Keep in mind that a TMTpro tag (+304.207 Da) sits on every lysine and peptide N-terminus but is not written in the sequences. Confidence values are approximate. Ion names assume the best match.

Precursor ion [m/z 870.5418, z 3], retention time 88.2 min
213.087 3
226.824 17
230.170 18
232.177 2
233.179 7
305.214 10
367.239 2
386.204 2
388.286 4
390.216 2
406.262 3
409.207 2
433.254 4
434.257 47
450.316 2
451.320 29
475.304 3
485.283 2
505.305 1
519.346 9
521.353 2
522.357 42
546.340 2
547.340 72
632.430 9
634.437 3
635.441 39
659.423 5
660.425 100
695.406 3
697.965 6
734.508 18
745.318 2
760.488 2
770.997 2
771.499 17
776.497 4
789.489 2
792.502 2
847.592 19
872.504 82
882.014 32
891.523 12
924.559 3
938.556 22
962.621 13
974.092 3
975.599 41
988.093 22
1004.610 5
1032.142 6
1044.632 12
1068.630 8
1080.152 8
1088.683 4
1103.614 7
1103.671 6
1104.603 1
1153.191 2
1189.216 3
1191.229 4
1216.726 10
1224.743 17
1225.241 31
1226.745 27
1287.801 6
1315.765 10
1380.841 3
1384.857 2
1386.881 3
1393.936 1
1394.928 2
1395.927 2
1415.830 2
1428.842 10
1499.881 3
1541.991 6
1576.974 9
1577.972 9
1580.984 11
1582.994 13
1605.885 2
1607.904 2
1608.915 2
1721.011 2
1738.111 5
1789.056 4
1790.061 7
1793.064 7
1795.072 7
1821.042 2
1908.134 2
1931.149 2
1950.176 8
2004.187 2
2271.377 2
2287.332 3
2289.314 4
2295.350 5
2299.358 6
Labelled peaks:
- 451.320: y1
- 522.357: y2
- 635.441: y3
- 734.508: y4
- 847.592: y5
- 962.621: y6
- 1394.928: y7
- 697.965: y7++
- 1541.991: y8
- 771.499: y8++
- 1738.111: y10
- 1950.176: y12
- 975.599: y12++
- 1032.142: y13++
- 1088.683: y14++
- 434.257: b1
- 547.340: b2
- 660.425: b3
- 872.504: b5
- 1068.630: b7
- 882.014: b10++
- 938.556: b11++
- 988.093: b12++
- 1044.632: b13++
- 1080.152: b14++
- 406.262: a1
- 519.346: a2
- 632.430: a3
- 213.087: internal PD
- 409.207: internal PDPV
- 695.406: internal FKD
- 760.488: internal KDLV
- 776.497: internal PVFK
- 891.523: internal PVFKD
- 1004.610: internal PVFKDL
- 305.214: cleaved tag
- 1395.927: y7 isotope
Possible sequences:
  EIIPDPVFKDLVIAK (confidence 0.99)
Mods: only the fixed ones
Elemental formula: C105[13C]21H208N20[15N]6O31
Mass error: +0.4 ppm
Share of listed intensity explained: 68%
Protein match: Small ribosomal subunit protein uS7 (rpsG, Q6MJ12)
Taxon: Bdellovibrio bacteriovorus
Precursor neutral mass: 2608.604 Da
Order taken from the database: P4-D5, P6-V7

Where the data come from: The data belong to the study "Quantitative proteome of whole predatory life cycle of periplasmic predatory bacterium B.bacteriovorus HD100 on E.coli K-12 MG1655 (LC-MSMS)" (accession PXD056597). The origin of the sample is Bdellovibrio bacteriovorus HD100. Experimental condition: strain: HD100 and K-12 MG1655; material: cell pellet; genotype: wild type; medium: Ca/HEPES buffer. Proteins were proteolysed with trypsin. MS instrument: Orbitrap Fusion Lumos.